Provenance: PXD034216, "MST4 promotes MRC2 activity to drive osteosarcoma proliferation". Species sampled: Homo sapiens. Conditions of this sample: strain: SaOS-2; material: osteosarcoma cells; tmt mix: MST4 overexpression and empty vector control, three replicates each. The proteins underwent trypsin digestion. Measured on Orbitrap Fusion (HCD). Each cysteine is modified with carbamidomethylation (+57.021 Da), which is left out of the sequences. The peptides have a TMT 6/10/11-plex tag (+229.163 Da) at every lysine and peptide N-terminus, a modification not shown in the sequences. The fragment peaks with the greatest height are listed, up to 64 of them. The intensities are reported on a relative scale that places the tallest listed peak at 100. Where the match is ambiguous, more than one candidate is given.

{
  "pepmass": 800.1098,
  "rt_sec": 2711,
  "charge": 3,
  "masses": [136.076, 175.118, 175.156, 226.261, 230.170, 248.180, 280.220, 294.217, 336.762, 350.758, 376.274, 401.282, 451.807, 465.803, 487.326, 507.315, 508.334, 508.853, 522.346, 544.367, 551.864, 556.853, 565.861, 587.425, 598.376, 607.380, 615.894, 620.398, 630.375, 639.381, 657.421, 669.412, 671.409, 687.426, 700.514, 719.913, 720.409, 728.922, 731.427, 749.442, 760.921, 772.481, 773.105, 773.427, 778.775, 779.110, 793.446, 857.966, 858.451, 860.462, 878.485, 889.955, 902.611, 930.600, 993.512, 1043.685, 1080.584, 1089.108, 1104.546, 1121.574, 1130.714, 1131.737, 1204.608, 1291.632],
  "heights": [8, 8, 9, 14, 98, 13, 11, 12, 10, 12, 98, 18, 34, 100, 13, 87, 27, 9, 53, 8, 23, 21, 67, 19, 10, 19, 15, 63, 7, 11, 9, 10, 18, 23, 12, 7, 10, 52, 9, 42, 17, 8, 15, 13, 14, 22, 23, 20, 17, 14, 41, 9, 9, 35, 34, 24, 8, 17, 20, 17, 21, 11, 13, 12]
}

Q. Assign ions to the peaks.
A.
- y1 +K, 376.274
- y2 +M, 507.315
- y3 +L, 620.398
- y4 +E, 749.442
- y5 +E, 878.485
- y6 +D, 993.512
- y7 +Q, 1121.574
- b1 +K, 587.425
- b1++, 294.217
- b2 +L, 700.514
- b2++, 350.758
- b3++ +T, 401.282
- b4 +E, 930.600
- b4++, 465.803
- b5 +L, 1043.685
- b5++, 522.346
- b6 +S, 1130.714
- b6++, 565.861
- b7++ +M[Oxidation], 639.381
- b9++ +QD, 760.921
- b11++ +EE, 889.955
- y4-H2O, 731.427
- y7-NH3, 1104.546
- y8-CH4SO, 1204.608
- y9-CH4SO, 1291.632
- b6-H2O++, 556.853
- b7-H2O++, 630.375
- a4, 902.611
- precursor-CH4SO+++, 778.775
- tag ion, 230.170
- precursor-CH4SO+++ 13C, 779.110

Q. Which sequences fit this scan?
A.
* KLTELSM[Oxidation]QDEELMK: 0.99

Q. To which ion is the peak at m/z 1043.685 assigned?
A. At m/z 1043.685: b5, corresponding to the first 5 residues (KLTEL), charge 1+.

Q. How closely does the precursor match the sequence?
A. We calculate m/z 800.1107, so the error is -1.2 ppm.

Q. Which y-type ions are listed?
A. y1, y2, y3, y4, y5, y6 and y7.

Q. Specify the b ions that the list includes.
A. b1, b2, b3, b4, b5, b6, b7, b9 and b11.